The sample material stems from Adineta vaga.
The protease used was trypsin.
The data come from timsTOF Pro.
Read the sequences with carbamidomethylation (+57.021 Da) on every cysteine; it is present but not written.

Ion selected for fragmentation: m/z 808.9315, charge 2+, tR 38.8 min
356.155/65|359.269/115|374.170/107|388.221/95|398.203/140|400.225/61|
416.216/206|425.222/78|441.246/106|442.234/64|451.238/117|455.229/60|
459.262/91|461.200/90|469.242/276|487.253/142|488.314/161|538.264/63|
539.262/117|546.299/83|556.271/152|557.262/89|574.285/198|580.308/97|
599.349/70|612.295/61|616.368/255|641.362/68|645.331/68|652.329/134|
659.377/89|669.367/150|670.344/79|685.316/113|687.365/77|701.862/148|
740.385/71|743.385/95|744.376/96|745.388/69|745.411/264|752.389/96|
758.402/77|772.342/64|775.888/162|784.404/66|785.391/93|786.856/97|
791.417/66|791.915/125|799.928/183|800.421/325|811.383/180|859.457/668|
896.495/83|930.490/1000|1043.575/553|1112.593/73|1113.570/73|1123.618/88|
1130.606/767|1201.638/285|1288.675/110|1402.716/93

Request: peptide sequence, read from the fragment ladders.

Given a precursor m/z of 808.9315 and a charge of 2+, the neutral mass equals 1615.848 Da.

y ladder (C-terminus first), start = water + proton (19.018):
y(n) 359.269: +340.251 = unidentified residues
y(n) 488.314: +129.045 = E
y(n) 616.368: +128.054 = Q
y(n) 745.411: +129.043 = E
y(n) 859.457: +114.046 = N
y(n) 930.490: +71.033 = A
y(n) 1043.575: +113.085 = L/I
y(n) 1130.606: +87.031 = S
y(n) 1201.638: +71.032 = A
y(n) 1288.675: +87.037 = S
y(n) 1402.716: +114.041 = N
Gap from the last y ion to MH+: 214.14 = a gap consistent with L/I + T

The b-ion series, read from the N-terminus, with a start of 1.007 (one proton):
b(n) 416.216: +415.209 = unidentified residues
b(n) 487.253: +71.037 = A
b(n) 574.285: +87.032 = S
b(n) 687.365: +113.080 = L/I
b(n) 758.402: +71.037 = A

Putting the steps together: [214.14]NSASLANEQE[340.251]. This is not a full sequence. L stands for leucine or isoleucine, which have the same mass.

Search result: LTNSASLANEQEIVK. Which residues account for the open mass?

214.14 Da is LT, whose residues add up to 214.132.
340.251 Da is IVK, whose residues add up to 340.247.
The whole peptide comes to 1615.842 Da, against 1615.848 measured.

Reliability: very strong, 99%
Peaks accounted for: 359.269 -> y3 | 374.170 -> TNSA internal | 388.221 -> a4 | 398.203 -> b4-H2O | 416.216 -> b4 | 469.242 -> b5-H2O | 487.253 -> b5 | 488.314 -> y4 | 556.271 -> b6-H2O | 557.262 -> b6-NH3 | 574.285 -> b6 | 599.349 -> y5-NH3 | 616.368 -> y5 | 659.377 -> a7 | 669.367 -> b7-H2O | 670.344 -> b7-NH3 | 687.365 -> b7 | 701.862 -> y13 2+ | 740.385 -> b8-H2O | 743.385 -> y14-H2O 2+ | 745.411 -> y6 | 752.389 -> y14 2+ | 758.402 -> b8 | 799.928 -> p-H2O 2+ | 800.421 -> p-NH3 2+ | 859.457 -> y7 | 930.490 -> y8 | 1043.575 -> y9 | 1112.593 -> y10-H2O | 1113.570 -> y10-NH3 | 1130.606 -> y10 | 1201.638 -> y11 | 1288.675 -> y12 | 1402.716 -> y13